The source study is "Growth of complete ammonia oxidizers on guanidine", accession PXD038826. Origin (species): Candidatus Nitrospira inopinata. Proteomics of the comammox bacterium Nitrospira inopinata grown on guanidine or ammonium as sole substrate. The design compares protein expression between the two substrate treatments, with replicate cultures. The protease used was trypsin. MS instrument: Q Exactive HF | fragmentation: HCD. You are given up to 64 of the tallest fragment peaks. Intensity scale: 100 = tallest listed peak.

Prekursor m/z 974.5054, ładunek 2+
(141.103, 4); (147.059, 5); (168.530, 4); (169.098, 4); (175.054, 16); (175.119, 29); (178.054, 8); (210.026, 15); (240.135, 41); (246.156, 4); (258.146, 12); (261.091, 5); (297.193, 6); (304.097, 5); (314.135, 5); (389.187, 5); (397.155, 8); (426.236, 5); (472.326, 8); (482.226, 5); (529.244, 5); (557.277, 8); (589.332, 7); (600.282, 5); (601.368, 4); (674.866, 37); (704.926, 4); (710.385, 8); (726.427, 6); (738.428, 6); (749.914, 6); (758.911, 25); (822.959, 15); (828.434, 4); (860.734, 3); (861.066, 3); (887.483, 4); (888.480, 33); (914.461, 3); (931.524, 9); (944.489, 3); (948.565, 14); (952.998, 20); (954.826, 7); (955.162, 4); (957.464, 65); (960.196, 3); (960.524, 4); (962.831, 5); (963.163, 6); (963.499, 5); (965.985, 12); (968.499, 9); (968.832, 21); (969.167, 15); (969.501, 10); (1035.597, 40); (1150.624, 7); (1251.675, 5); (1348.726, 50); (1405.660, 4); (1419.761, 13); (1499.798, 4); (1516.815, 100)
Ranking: {"(carb)-MEKPAPTDSPIHELLAR": "probable"}
Modified residues: carbamylation on the N-terminus
Formula: C84H138N24O27S
Error: +4.0 ppm
Cleavages seen: 14 of 16
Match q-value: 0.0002
Species: Candidatus Nitrospira
Assignments:
  175.119 y1
  246.156 y2
  472.326 y4
  601.368 y5
  738.428 y6
  948.565 y8
  1035.597 y9
  1150.624 y10
  1251.675 y11
  1348.726 y12
  674.866 y12(2+)
  1419.761 y13
  710.385 y13(2+)
  1516.815 y14
  758.911 y14(2+)
  822.959 y15(2+)
  887.483 y16(2+)
  175.054 b1
  304.097 b2
  529.244 b4
  600.282 b5
  1499.798 y14-NH3
  147.059 a1
  965.985 parent-NH3(2+)
  141.103 internal PA-CO
  169.098 internal PA
  240.135 internal EK-H2O
  258.146 internal EK
  297.193 internal KPA
  314.135 internal PTD
  426.236 internal EKPA
  482.226 internal PAPTD